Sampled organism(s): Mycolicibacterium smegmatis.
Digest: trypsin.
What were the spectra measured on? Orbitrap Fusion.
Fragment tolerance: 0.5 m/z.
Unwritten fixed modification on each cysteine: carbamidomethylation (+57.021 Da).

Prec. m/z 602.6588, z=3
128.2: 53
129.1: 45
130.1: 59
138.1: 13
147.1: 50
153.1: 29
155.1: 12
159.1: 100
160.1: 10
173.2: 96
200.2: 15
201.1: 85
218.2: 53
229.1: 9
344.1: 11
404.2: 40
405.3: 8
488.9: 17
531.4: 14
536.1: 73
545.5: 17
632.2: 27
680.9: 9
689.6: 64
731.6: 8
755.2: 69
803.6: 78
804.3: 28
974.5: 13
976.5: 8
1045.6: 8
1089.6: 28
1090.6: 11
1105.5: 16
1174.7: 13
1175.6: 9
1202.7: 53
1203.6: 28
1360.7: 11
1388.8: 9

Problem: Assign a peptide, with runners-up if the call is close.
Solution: {"VTPMDFLRDTLLWAK": 0.99}

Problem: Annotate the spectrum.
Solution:
immonium W: 159.1
a2: 173.2
b2: 201.1
y13++: 803.6
y13+++: 536.1
y12++: 755.2
y11++: 689.6
y2: 218.2
y1: 147.1
y3: 404.2
b7: 804.3
y10++: 632.2
y11-NH3: 1360.7
y3 M+1: 405.3
y6: 731.6

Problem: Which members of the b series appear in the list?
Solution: b2 and b7.